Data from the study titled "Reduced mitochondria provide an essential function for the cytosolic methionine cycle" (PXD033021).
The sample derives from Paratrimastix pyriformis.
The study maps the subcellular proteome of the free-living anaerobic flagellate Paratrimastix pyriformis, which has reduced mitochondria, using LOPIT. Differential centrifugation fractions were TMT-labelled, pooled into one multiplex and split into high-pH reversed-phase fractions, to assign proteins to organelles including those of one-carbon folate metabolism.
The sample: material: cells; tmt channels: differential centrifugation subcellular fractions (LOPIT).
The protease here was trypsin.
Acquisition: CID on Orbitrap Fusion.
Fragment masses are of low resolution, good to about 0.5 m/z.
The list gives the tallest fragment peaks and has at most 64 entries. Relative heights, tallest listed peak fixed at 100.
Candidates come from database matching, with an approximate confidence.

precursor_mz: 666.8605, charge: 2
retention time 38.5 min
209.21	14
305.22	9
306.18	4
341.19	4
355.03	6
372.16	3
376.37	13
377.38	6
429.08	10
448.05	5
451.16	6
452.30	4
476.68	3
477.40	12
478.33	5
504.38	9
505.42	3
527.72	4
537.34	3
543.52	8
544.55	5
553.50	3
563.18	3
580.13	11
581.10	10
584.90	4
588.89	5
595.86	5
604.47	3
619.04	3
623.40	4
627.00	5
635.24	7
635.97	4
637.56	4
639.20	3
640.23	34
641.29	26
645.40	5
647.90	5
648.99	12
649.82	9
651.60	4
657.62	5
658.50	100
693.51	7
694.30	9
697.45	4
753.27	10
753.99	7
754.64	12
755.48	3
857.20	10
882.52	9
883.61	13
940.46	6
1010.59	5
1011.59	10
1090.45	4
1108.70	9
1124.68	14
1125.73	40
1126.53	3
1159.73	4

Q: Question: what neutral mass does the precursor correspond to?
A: Result 1331.706 Da; calc: (m/z − 1.00728) × 2.

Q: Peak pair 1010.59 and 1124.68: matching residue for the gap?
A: Subtraction gives 114.09, which matches the residue mass of asparagine (N) (114.04).

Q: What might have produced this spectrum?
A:
  HANQEIYTK[+229.1629] [secure]

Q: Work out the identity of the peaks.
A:
209.21  b2
305.22  b3-H2O
376.37  y1
429.08  b7 2+
451.16  b4
477.40  y2
478.33  y2 M+1
580.13  b5
623.40  y3-NH3
640.23  y3
693.51  b6
753.27  y4
882.52  y5
940.46  b8-NH3
1010.59  y6
1124.68  y7

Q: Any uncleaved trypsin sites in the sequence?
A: Zero missed sites.